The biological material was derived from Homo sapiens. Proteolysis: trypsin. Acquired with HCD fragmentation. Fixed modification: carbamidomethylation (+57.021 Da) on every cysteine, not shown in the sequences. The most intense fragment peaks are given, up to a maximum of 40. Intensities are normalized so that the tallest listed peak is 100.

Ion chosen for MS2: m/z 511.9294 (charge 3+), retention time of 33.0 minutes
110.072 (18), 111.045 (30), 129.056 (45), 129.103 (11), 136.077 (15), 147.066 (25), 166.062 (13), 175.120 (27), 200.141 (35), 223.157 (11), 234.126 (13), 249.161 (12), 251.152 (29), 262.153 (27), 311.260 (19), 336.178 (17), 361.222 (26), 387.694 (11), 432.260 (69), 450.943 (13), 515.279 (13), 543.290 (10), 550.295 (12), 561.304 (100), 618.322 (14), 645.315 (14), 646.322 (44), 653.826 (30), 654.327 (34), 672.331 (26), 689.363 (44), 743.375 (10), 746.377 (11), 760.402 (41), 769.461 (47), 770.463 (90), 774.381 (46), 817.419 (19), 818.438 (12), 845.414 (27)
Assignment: NIRMMQAQEAVSR [confident]
PTMs: none; Molecular formula: C61H108N22O20S2; Explained intensity: 62%; Bonds covered: 10 of 12; Taxon: Homo sapiens; Observed mass: 1532.766 Da; Residues whose order the peaks leave open: N1-I2, R3-M4
Annotation: y1 = 175.120; a2 = 200.141; y2 = 262.153; y6-H2O++ = 336.178; y3 = 361.222; b6++ = 387.694; y4 = 432.260; b4 = 515.279; y5-H2O = 543.290; y5 = 561.304; a5 = 618.322; y11-NH3++ = 645.315; b5 = 646.322; y11++ = 653.826; y11++ isotope = 654.327; y6-NH3 = 672.331; y6 = 689.363; y7-NH3 = 743.375; y7 = 760.402; b6 = 774.381; a7 = 817.419; b7 = 845.414